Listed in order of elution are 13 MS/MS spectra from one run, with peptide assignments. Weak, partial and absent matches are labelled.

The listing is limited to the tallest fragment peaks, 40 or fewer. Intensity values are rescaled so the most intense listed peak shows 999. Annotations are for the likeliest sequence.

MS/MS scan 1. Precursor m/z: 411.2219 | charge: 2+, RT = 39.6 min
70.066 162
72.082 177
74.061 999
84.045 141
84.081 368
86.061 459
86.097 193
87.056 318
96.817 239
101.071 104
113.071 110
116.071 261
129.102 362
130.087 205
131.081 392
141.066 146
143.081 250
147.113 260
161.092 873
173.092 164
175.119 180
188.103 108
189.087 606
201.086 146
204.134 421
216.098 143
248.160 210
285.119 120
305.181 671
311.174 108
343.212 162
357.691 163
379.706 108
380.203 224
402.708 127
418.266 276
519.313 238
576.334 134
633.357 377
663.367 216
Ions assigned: no ion series assigned
Leading candidate: unassigned
Measured neutral mass: 820.429 Da

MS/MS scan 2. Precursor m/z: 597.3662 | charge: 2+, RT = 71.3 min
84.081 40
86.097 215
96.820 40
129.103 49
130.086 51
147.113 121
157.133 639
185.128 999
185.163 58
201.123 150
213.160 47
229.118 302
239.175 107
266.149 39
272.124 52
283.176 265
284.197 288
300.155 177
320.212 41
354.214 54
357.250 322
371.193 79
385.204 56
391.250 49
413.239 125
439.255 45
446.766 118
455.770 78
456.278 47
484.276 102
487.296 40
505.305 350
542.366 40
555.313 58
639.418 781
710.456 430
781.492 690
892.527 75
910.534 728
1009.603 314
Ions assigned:
  147.113 y1
  357.250 y3
  542.366 y4
  639.418 y5
  320.212 y5++
  710.456 y6
  781.492 y7
  391.250 y7++
  910.534 y8
  455.770 y8++
  1009.603 y9
  505.305 y9++
  185.128 b2
  284.197 b3
  413.239 b4
  484.276 b5
  555.313 b6
  129.103 y1-H2O
  130.086 y1-NH3
  892.527 y8-H2O
  446.766 y8-H2O++
  157.133 a2
  456.278 a5
  185.163 internal LV-CO
  201.123 internal VE-CO
  213.160 internal LV
  229.118 internal VE
  272.124 internal EAA
  283.176 internal PK[+57.0215]
  300.155 internal VEA
  354.214 internal APK[+57.0215]
  371.193 internal VEAA
  84.081 immonium K-NH3
  86.097 immonium L/I
Leading candidate: ALVEAAPK[+57.0215]PIK (confidence 0.75)
Measured neutral mass: 1192.718 Da

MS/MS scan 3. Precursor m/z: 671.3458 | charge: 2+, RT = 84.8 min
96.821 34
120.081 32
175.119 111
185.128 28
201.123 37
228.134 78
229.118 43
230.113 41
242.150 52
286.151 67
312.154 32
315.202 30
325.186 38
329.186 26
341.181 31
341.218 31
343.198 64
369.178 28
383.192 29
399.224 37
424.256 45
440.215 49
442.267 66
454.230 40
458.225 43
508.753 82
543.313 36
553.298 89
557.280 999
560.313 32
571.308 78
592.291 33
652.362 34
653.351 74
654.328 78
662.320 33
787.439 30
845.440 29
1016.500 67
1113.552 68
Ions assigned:
  175.119 y1
  1016.500 y9
  508.753 y9++
  1113.552 y10
  557.280 y10++
  228.134 b2
  325.186 b3
  286.151 y2-H2O
  201.123 internal SL
Leading candidate: LNPPEGQSLTER via the M+1 peak (confidence 0.50)
Measured neutral mass: 1340.677 Da (M+1 peak)

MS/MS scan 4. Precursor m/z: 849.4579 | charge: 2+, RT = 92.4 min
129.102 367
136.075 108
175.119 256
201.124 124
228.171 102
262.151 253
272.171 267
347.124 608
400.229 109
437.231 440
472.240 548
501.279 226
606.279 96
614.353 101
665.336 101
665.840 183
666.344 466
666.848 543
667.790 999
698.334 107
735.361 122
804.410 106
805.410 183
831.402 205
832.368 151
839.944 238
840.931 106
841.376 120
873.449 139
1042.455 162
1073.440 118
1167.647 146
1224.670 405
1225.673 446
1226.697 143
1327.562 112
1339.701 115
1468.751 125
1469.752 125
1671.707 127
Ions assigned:
  175.119 y1
  272.171 y2
  400.229 y3
  501.279 y4
  1167.647 y10
  1224.670 y11
  1339.701 y12
  1468.751 y13
  228.171 b2
  472.240 b4
  839.944 p-NH3++
  1225.673 y11 isotope
  1469.752 y13 isotope
Leading candidate: KVEDGPSQQLLTQPR via the M+2 peak (confidence 0.99)
Backbone bonds with an ion: 8 of 14 | Measured neutral mass: 1696.901 Da (M+2 peak)

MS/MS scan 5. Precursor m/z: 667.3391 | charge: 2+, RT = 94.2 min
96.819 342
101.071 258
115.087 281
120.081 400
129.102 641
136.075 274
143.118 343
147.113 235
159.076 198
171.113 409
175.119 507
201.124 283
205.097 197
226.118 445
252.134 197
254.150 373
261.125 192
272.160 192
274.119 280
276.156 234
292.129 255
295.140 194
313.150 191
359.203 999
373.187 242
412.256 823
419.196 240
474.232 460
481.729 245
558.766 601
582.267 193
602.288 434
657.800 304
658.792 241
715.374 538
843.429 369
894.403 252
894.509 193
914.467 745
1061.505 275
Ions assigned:
  175.119 y1
  359.203 y3
  474.232 y4
  602.288 y5
  715.374 y6
  843.429 y7
  914.467 y8
  1061.505 y9
  159.076 b2
  272.160 b3
  419.196 b4
  254.150 b3-H2O
  101.071 immonium Q
Leading candidate: ASLM[+15.9949]AQLQDPSR via the M+1 peak (confidence 0.90)
Backbone bonds with an ion: 9 of 11 | Measured neutral mass: 1332.664 Da (M+1 peak)

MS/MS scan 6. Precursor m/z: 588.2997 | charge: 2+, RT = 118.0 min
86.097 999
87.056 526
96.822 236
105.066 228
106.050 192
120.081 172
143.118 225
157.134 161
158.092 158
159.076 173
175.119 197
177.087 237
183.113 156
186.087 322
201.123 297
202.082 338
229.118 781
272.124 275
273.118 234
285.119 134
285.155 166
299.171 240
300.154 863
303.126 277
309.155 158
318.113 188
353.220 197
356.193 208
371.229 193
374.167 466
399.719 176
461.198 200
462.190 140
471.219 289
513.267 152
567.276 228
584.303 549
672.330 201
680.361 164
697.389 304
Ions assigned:
  106.050 y1
  177.087 y2
  229.118 b2
  300.154 b3
  513.267 b5
  584.303 b6
  697.389 b7
  159.076 y2-H2O
  273.118 y3-H2O
  461.198 y5-H2O
  567.276 b6-NH3
  680.361 b7-NH3
  201.123 a2
  158.092 internal NA-CO
  186.087 internal NA
  202.082 internal SN
  285.155 internal AVN
  299.171 internal NAI
  356.193 internal AVNA
  374.167 internal TSNA
  86.097 immonium L/I
  87.056 immonium N
Leading candidate: LDAVNAITSNAS (confidence 0.99)
Precursor error: +1.6 ppm | Backbone bonds with an ion: 7 of 11 | Measured neutral mass: 1174.585 Da

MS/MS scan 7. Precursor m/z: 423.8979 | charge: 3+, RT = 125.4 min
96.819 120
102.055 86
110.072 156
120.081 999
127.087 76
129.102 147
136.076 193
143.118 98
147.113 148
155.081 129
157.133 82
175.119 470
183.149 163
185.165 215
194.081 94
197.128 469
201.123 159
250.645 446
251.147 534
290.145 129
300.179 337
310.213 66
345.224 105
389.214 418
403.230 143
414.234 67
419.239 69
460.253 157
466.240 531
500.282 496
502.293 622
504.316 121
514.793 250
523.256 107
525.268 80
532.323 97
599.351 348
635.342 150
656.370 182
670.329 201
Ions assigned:
  175.119 y1
  290.145 y2
  389.214 y3
  502.293 y4
  599.351 y5
  300.179 y5++
  656.370 y6
  251.147 b2
  466.240 b5
  670.329 b7
  127.087 internal GP-CO
  155.081 internal GP
  201.123 internal LS
  310.213 internal PLV
  110.072 immonium H
  120.081 immonium F
Leading candidate: HLSGAFGPLVDR via the M+1 peak (confidence 0.99)
Backbone bonds with an ion: 8 of 11 | Measured neutral mass: 1268.672 Da (M+1 peak)

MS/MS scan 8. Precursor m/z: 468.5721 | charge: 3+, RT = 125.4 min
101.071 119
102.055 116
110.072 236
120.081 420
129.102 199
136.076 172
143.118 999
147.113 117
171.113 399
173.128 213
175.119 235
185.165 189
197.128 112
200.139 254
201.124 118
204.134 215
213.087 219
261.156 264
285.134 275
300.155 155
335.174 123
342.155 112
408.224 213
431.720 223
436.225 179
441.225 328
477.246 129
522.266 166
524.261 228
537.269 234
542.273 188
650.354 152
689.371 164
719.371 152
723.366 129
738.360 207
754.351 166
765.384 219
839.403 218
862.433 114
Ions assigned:
  147.113 y1
  204.134 y2
  335.174 y3
  436.225 y4
  537.269 y5
  650.354 y6
  765.384 y7
  862.433 y8
  431.720 y8++
  285.134 b2
  342.155 b3
  441.225 b4
  542.273 b5
  754.351 b7
  129.102 y1-H2O
  524.261 b5-H2O
  173.128 internal VT-CO
  201.124 internal VT
  213.087 internal PD
  110.072 immonium H
  120.081 immonium F
Leading candidate: HFGVTPDLTTMGK (confidence 0.99)
Precursor error: +2.1 ppm | Backbone bonds with an ion: 11 of 12 | Measured neutral mass: 1402.694 Da

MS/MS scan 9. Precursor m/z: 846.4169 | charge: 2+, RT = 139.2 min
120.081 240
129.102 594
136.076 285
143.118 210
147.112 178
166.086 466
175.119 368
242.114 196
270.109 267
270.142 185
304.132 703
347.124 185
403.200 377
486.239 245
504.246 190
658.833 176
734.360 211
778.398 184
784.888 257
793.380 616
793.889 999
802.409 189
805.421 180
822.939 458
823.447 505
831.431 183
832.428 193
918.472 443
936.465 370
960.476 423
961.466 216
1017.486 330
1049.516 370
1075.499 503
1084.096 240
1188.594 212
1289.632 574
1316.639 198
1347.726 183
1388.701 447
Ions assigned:
  175.119 y1
  802.409 y8
  960.476 y10
  1075.499 y11
  1188.594 y12
  1289.632 y13
  1388.701 y14
  304.132 b2
  403.200 b3
  504.246 b4
  486.239 b4-H2O
  129.102 a1
Leading candidate: [+57.0215]-VM[+15.9949]VTIDGTGVGDDALR (confidence 0.40)
Measured neutral mass: 1690.819 Da

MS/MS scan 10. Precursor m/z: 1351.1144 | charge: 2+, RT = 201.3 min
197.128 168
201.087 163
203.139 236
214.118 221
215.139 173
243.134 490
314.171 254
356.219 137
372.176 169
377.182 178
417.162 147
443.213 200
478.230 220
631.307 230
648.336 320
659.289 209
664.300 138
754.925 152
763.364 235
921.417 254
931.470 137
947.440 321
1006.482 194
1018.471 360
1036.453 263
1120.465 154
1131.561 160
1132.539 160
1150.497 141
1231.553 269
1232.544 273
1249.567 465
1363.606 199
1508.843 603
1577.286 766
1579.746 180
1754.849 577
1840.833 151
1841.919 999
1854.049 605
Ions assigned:
  203.139 y2
  214.118 b2
  377.182 b3
  478.230 b4
  648.336 b6
  763.364 b7
  1036.453 b10
  1150.497 b12
  1249.567 b13
  1363.606 b14
  314.171 y3-H2O
  631.307 b6-NH3
  1231.553 b13-H2O
  1232.544 b13-NH3
  356.219 internal LEL
  372.176 internal ELE
  417.162 internal SEAE
  443.213 internal EAEL
Leading candidate: VNYTGIDGTDGGVNTNNFSEAELELA via the M+1 peak (confidence 0.60) / VNYTGIDGTDGGVNTNN[+0.9840]FSEAELELA (confidence 0.15) / VNYTGIDGTDGGVNTN[+0.9840]NFSEAELELA (confidence 0.10)
Measured neutral mass: 2700.214 Da (M+1 peak)

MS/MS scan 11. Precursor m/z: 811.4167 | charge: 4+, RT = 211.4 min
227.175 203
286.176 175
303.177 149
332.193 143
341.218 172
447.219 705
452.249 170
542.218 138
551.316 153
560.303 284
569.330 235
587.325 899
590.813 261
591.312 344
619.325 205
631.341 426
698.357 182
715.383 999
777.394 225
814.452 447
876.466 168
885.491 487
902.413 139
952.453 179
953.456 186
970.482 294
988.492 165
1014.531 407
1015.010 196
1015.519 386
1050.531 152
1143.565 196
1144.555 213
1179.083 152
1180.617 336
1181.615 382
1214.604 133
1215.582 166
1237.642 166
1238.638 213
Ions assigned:
  303.177 y2
  587.325 y5
  715.383 y6
  814.452 y7
  885.491 y8
  1014.531 y9
  1015.010 y18++
  1050.531 y19++
  1143.565 y21++
  1179.083 y22++
  286.176 b3
  698.357 y6-NH3
  569.330 b6-H2O
  542.218 internal PSQND
  1015.519 y18++ isotope
Leading candidate: SVVTTVVT[+27.9949]AADAAGRFPSQNDLEAVQGNIQR (confidence 0.35)
Measured neutral mass: 3241.638 Da

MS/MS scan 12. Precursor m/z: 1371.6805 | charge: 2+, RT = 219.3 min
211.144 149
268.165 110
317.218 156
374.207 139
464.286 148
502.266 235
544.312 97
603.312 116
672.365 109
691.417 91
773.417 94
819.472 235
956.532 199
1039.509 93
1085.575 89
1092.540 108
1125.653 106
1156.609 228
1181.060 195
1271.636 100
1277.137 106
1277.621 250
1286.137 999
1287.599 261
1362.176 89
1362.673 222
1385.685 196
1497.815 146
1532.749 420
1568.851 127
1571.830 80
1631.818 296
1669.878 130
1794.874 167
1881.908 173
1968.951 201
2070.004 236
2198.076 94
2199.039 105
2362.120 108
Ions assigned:
  317.218 y3
  464.286 y4
  691.417 y6
  819.472 y8
  956.532 y9
  1085.575 y10
  1156.609 y11
  1271.636 y12
  1385.685 y13
  1532.749 y14
  1631.818 y15
  1794.874 y16
  1881.908 y17
  1968.951 y18
  2070.004 y19
  1181.060 y21++
  1286.137 y23++
  268.165 b3
  544.312 b5
  672.365 b6
  773.417 b7
  1277.137 y23-H2O++
  1277.621 y23-NH3++
  1092.540 b10-H2O
  1362.176 p-H2O++
  1362.673 p-NH3++
  211.144 internal PI
  374.207 internal PIY
  502.266 internal PIYQ
  603.312 internal PIYQT
Leading candidate: AVPIYQTSSYVFNDAEHGANLFGLK via the M+1 peak (confidence 0.99)
Backbone bonds with an ion: 19 of 24 | Measured neutral mass: 2741.346 Da (M+1 peak)

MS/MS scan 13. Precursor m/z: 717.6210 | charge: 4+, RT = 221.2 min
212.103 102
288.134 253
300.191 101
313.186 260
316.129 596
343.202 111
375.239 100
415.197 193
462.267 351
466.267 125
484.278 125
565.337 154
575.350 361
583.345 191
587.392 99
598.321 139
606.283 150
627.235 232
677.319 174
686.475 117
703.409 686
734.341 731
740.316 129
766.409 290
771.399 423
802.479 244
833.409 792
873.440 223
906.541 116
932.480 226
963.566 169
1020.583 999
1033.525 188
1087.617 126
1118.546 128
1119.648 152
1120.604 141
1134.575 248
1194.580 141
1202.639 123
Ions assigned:
  375.239 y3
  462.267 y4
  575.350 y5
  703.409 y6
  802.479 y7
  1087.617 y10
  1202.639 y11
  771.399 y14++
  313.186 b3
  598.321 b6
  766.409 b8
  343.202 y6-H2O++
  466.267 b5-NH3
  1194.580 b12-H2O
  627.235 internal PNQDGD
Leading candidate: ALQIGDPAPDFSLPNQDGDLVQLSSLR via the M+1 peak (confidence 0.90)
Backbone bonds with an ion: 11 of 26 | Measured neutral mass: 2866.455 Da (M+1 peak)

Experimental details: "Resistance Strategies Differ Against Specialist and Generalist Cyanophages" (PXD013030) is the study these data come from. Recorded for this sample: organism: Synechococcus; treatment: uninfected. Protein digestion was performed with trypsin. Mass spectrometer Q Exactive, fragmentation HCD.